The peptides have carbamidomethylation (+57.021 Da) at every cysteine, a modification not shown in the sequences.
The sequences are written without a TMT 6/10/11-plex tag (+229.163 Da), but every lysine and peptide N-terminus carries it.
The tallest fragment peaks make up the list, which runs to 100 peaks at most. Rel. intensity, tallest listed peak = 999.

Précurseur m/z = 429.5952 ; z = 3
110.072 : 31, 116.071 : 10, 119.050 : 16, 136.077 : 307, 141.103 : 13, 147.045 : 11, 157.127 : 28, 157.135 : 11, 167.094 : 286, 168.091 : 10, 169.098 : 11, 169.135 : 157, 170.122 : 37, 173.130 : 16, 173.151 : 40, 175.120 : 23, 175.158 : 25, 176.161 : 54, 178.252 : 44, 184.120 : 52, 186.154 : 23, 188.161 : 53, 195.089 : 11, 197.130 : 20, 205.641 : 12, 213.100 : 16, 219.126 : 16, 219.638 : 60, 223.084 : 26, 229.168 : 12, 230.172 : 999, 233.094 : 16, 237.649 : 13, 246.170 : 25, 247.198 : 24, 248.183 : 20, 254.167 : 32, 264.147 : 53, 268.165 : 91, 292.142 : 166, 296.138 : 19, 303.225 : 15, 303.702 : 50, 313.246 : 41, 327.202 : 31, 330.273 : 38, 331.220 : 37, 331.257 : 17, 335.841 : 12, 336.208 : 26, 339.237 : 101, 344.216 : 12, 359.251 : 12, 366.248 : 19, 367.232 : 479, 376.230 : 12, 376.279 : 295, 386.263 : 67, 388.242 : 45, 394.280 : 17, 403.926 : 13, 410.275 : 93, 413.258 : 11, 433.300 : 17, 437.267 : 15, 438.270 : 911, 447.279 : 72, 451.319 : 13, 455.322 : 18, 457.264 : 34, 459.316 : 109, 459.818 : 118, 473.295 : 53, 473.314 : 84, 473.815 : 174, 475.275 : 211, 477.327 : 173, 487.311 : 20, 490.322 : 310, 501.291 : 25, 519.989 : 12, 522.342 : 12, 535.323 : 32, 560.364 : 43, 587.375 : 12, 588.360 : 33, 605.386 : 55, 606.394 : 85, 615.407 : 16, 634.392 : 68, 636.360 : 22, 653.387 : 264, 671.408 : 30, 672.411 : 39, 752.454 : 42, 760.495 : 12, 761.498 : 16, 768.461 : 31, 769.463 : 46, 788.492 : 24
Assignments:
376.279	y1
490.322	y2
653.387	y3
752.454	y4
367.232	b1
184.120	b1^2
438.270	b2
219.638	b2^2
535.323	b3
268.165	b3^2
634.392	b4
359.251	y1-NH3
473.295	y2-NH3
636.360	y3-NH3
339.237	a1
410.275	a2
606.394	a4
141.103	AP-CO internal
169.098	AP internal
169.135	PV-CO internal
197.130	PV internal
110.072	imm(H)
136.077	imm(Y)
230.172	tag ion
Candidate: HAPVYNK
Estimated confidence: 98%
Mods: only the fixed ones | Precursor mass error: +6.9 ppm | Bonds covered: 6 of 6 | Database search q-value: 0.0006 | Protein: tRNA (guanine-N(1)-)-methyltransferase C-terminal domain-containing protein (Dhaf_3756, B8FRL2) | Specificity: one end was not made by the enzyme | Order not shown by the fragments: none

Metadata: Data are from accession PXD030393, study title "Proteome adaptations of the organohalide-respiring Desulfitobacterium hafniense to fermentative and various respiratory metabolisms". Source species: Desulfitobacterium hafniense DCB-2. Experimental condition: strain: DCB-2; material: cells; extract: OFF-Gel peptide fraction; fraction: 12. The proteins were cleaved with trypsin. Data were collected with HCD fragmentation on Orbitrap Fusion Lumos.